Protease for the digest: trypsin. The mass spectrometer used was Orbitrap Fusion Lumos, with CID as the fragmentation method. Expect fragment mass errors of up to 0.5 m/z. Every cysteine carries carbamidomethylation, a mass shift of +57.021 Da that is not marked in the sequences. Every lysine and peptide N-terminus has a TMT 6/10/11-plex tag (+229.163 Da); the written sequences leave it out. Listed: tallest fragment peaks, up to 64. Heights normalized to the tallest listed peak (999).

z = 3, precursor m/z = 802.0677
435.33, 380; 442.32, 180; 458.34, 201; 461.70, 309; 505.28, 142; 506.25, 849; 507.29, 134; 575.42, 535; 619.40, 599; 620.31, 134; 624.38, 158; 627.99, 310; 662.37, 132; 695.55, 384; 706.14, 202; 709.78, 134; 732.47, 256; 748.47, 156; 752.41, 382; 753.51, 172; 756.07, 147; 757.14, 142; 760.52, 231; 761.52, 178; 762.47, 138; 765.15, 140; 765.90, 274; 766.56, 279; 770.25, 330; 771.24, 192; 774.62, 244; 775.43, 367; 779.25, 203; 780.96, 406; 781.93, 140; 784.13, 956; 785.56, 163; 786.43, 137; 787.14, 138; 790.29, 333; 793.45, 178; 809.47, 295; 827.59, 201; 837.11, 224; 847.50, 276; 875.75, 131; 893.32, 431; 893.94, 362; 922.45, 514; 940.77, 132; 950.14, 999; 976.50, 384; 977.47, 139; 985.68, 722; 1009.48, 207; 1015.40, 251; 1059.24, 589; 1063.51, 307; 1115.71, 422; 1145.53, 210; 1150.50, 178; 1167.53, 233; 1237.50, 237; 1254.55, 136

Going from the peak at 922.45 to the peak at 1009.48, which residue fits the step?
The step is 87.03; serine (S) has residue mass 87.03 and matches it.

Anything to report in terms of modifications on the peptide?
Yes, the peptide is modified: oxidation on M20.

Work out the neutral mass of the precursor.
First m/z − 1.00728, then × 3: 2403.181 Da.

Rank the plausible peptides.
SSGYGAGLSSASSSEDILAM(ox)LR - very strong

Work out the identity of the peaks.
435.33 y3, 506.25 y4, 507.29 y4 iso1, 575.42 b11-H2O(2+), 619.40 y5, 620.31 y5 iso1, 624.38 b4, 627.99 b12(2+), 662.37 b13-H2O(2+), 732.47 y6, 752.41 b6, 753.51 b6 iso1, 809.47 b7, 837.11 b16(2+), 847.50 y7, 893.32 b17(2+), 922.45 b8, 950.14 b18(2+), 976.50 y8, 977.47 y8 iso1, 985.68 b19(2+), 1009.48 b9, 1059.24 b20(2+), 1063.51 y9, 1115.71 b21(2+), 1150.50 y10, 1167.53 b11, 1237.50 y11, 1254.55 b12

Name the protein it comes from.
Collagen alpha-1(XVII) chain (Col17a1, Q07563), residues 1058 to 1079.

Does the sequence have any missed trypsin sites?
Count: 0.

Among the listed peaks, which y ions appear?
y3, y4, y5, y6, y7, y8, y9, y10 and y11.